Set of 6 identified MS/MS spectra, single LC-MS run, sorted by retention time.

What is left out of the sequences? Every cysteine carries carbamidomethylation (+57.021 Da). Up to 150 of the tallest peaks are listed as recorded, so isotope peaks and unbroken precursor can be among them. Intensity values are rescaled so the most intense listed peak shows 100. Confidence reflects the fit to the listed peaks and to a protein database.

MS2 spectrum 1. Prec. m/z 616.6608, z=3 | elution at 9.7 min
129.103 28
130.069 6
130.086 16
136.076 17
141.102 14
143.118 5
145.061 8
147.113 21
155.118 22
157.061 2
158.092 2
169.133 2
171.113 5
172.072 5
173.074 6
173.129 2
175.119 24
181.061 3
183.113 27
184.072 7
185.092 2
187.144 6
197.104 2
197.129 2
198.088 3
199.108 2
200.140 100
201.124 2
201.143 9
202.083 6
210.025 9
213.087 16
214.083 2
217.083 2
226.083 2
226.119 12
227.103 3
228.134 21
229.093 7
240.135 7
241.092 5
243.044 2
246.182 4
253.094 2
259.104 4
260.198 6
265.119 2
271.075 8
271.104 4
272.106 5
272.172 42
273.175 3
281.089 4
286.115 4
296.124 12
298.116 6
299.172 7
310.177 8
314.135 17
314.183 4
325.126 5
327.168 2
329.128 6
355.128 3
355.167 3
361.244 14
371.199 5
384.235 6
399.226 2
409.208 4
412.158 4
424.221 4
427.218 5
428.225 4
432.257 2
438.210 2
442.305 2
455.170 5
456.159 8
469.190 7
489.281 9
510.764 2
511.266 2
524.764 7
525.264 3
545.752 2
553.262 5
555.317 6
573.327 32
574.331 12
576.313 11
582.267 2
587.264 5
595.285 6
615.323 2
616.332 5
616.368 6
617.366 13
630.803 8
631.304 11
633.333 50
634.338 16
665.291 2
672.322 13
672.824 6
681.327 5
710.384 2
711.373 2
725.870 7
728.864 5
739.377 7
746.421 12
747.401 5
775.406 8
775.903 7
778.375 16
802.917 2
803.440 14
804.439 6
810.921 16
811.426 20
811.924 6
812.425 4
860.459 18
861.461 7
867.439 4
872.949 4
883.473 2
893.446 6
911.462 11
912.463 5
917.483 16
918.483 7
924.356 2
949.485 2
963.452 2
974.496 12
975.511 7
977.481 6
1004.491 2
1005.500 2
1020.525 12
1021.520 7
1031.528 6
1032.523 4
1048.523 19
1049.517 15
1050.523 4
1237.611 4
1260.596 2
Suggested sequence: NIAVGRPEEATHPDTLK - 0.99
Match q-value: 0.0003; Measured neutral mass: 1846.961 Da
Fragment annotation: a2 at 200.14 | y5 at 573.33 | y1-18 at 129.10 | b2 at 228.13 | y1 at 147.11 | y7 at 811.43 | internal-PDT at 314.14 | y15^2 at 810.92 | y1-17 at 130.09 | y3 at 361.24 | internal-PDT-18 at 296.12 | y5+i at 574.33 | a2+i at 201.14 | y14^2 at 775.41 | b3 at 299.17 | y14^2+i at 775.90 | y13^2 at 725.87 | y2 at 260.20 | internal-AVGR at 384.24 | y5-18 at 555.32 | internal-PDTL at 427.22 | y7+i at 812.43 | y11 at 1237.61 | b10-17^2+i at 511.27 | b10-17^2 at 510.76 | internal-PEEATH at 665.29 | b9-17 at 949.49 | y6 at 710.38

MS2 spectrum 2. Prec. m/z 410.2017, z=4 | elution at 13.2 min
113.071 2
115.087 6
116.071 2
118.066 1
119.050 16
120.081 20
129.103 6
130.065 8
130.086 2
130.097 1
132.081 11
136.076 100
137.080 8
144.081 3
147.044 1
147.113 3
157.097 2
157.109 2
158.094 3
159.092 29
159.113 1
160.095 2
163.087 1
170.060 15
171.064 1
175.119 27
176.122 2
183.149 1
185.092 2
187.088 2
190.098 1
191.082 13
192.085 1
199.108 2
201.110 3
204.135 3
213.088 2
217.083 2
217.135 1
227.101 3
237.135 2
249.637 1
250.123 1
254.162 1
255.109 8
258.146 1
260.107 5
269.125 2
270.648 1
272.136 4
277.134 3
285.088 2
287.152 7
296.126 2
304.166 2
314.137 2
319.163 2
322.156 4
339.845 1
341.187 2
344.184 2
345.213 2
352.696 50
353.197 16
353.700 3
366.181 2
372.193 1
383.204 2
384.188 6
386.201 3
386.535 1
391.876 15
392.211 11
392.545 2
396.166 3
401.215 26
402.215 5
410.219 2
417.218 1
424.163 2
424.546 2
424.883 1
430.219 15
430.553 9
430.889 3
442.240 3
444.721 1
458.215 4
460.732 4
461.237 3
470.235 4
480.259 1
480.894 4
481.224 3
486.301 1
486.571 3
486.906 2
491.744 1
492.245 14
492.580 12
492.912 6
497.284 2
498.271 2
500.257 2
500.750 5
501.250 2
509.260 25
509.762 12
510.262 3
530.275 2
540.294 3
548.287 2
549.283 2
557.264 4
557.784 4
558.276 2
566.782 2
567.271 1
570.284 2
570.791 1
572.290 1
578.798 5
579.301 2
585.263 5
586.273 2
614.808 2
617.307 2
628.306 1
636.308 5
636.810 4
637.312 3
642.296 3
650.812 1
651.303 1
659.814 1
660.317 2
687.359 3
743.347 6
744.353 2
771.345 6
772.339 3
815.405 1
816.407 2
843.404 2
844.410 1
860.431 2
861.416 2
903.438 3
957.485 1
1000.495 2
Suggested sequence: YWDRPSEFRPER - 0.99
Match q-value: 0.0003; Measured neutral mass: 1636.778 Da
Fragment annotation: Imm-Y at 136.08 | y5^2 at 352.70 | Imm-W at 159.09 | y1 at 175.12 | y3 at 401.22 | y8^2 at 509.26 | Imm-F at 120.08 | y5^2+i at 353.20 | y10^3 at 430.22 | y9^3 at 391.88 | y11^3 at 492.25 | y8^2+i at 509.76 | y11^3+i at 492.58 | y9^3+i at 392.21 | y10^3+i at 430.55 | Imm-Y+i at 137.08 | y3-17 at 384.19 | y11^3+2i at 492.91 | y9-17^2 at 578.80 | y10-17^2 at 636.31 | y3+i at 402.22 | y8-17^2 at 500.75 | y10-17^2+i at 636.81 | y7^2 at 460.73 | a2 at 322.16 | internal-DR at 272.14 | internal-RPSE at 470.24 | internal-WDR at 458.22 | y5-17 at 687.36 | y5^2+2i at 353.70 | y8^2+2i at 510.26 | internal-PE at 227.10 | y4-17 at 540.29 | y3^2 at 201.11 | y1-17 at 158.09 | y7^2+i at 461.24 | y7-17 at 903.44 | y10-17^2+2i at 637.31 | y10^3+2i at 430.89 | Imm-W+i at 160.10 | internal-PE-28 at 199.11 | y3-18 at 383.20 | y2 at 304.17 | internal-PSE at 314.14 | internal-PS-28 at 157.10 | y8-17^2+i at 501.25 | y5-17^2 at 344.18 | y8-18^2 at 500.26 | y9^3+2i at 392.55 | internal-PS at 185.09 | y9-17^2+i at 579.30 | y6-17 at 816.41 | y8-17 at 1000.50 | y1+i at 176.12 | internal-EFRP at 530.28 | y1-18 at 157.11 | internal-PSE-18 at 296.13 | internal-SE at 217.08 | internal-PSEFR at 617.31 | internal-RP at 254.16 | y4-17^2 at 270.65 | y6^2 at 417.22 | y8^3 at 339.85

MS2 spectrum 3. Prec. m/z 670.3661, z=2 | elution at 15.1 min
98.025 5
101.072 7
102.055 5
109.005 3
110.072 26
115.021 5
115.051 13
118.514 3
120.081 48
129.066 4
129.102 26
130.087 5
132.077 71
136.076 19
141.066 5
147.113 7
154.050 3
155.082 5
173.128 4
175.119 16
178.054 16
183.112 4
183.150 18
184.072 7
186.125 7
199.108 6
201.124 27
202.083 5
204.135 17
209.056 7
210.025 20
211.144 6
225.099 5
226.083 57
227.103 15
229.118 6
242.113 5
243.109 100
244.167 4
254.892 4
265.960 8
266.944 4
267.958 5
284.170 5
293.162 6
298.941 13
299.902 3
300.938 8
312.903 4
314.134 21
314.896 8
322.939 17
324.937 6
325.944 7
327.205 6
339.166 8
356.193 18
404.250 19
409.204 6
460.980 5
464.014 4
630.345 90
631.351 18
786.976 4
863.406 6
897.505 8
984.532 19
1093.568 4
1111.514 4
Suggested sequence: NQISGPIPESLGK - 0.99
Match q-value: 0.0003; Species: Glycine max; Measured neutral mass: 1338.718 Da
Fragment annotation: b2 at 243.11 | y6 at 630.35 | b2-17 at 226.08 | y1-18 at 129.10 | internal-PES at 314.13 | y4 at 404.25 | y10 at 984.53 | b3 at 356.19 | y6+i at 631.35 | y2 at 204.14 | b3-17 at 339.17 | y9 at 897.51 | y2-18 at 186.13 | Imm-Q at 101.07 | y1 at 147.11 | internal-SGP at 242.11 | Imm-E at 102.06 | b2-18 at 225.10 | y1-17 at 130.09

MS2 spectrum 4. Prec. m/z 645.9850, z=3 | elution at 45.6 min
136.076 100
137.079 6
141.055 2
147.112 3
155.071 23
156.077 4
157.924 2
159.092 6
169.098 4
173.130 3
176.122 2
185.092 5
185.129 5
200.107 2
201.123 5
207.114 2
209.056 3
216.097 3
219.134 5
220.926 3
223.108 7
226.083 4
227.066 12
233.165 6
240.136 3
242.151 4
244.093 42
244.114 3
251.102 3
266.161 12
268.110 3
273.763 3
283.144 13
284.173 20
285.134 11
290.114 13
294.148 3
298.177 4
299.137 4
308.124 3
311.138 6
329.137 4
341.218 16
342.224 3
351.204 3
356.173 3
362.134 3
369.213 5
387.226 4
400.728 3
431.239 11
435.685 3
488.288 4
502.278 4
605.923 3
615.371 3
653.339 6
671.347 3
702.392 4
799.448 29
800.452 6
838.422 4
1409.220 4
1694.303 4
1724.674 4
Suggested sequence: DQIGSYFYYPSLAFHK - 0.99
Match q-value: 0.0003; Measured neutral mass: 1934.933 Da
Fragment annotation: Imm-Y at 136.08 | b2 at 244.09 | y7 at 799.45 | y2 at 284.17 | internal-GSY-18 at 290.11 | internal-YF-28 at 283.14 | y2-18 at 266.16 | b2-17 at 227.07 | y3 at 431.24 | internal-FH at 285.13 | internal-SY-28 at 223.11 | Imm-Y+i at 137.08 | y7+i at 800.45 | internal-PSLAFH at 653.34 | internal-YF at 311.14 | internal-PS at 185.09 | internal-PSLA at 369.21 | internal-LA at 185.13 | internal-SL at 201.12 | y14-17^2 at 838.42 | internal-QI at 242.15 | y6 at 702.39 | y4 at 502.28 | b2-18 at 226.08 | internal-PSL at 298.18 | internal-GSY at 308.12 | a2 at 216.10 | internal-AFH at 356.17 | y5 at 615.37 | y1 at 147.11 | internal-SY at 251.10 | internal-SL-28 at 173.13

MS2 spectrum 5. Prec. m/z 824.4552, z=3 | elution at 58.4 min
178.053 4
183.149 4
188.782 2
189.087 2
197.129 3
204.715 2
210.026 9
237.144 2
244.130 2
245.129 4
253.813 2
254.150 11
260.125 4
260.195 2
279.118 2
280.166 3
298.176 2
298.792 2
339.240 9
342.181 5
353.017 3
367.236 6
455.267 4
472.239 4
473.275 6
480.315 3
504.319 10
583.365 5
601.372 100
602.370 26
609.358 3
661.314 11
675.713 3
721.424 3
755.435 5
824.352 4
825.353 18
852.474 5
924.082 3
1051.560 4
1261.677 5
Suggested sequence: TGTPVGLIEDKVPLSTFDPPFLK - 0.90
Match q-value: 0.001; Measured neutral mass: 2470.344 Da
Fragment annotation: y5 at 601.37 | y5+i at 602.37 | internal-PVG at 254.15 | y4 at 504.32 | internal-PVGL at 367.24 | y11 at 1261.68 | internal-PPF at 342.18 | y9 at 1051.56 | internal-PPFL at 455.27 | b3 at 260.13 | internal-PF at 245.13 | internal-EDKV at 472.24 | internal-PV at 197.13 | internal-TPV-18 at 280.17 | internal-PVGLIE at 609.36 | b8-18 at 721.42 | internal-DK at 244.13 | internal-TPV at 298.18 | y2 at 260.20 | internal-ST at 189.09

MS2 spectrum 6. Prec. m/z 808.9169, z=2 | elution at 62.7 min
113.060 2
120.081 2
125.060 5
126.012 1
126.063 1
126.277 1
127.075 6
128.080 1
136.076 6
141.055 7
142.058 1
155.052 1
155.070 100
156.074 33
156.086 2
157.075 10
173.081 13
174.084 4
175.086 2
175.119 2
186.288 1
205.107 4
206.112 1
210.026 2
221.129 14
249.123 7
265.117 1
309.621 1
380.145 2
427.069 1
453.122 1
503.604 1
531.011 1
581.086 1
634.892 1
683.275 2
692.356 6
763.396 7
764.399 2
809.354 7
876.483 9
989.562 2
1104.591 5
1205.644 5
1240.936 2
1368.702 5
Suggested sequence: TFYTDILASLSTER - 0.99
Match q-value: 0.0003; Species: Glycine max; Measured neutral mass: 1615.819 Da
Fragment annotation: a2 at 221.13 | y8 at 876.48 | y7 at 763.40 | b2 at 249.12 | Imm-Y at 136.08 | y6 at 692.36 | y12 at 1368.70 | y10 at 1104.59 | y11 at 1205.64 | y1 at 175.12 | internal-YTD at 380.15 | Imm-F at 120.08 | y9 at 989.56 | y7+i at 764.40

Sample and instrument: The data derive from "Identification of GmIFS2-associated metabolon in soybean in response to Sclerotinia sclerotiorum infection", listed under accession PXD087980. Sample source (organism): Glycine max. Sample details: strain: Williams 82; material: stem; genotype: GmIFS2-YFP transgenic; treatment: Sclerotinia sclerotiorum infection; extract: anti-GFP co-immunoprecipitation. The peptides come from proteins digested with trypsin. Tandem mass spectra were obtained on Q Exactive.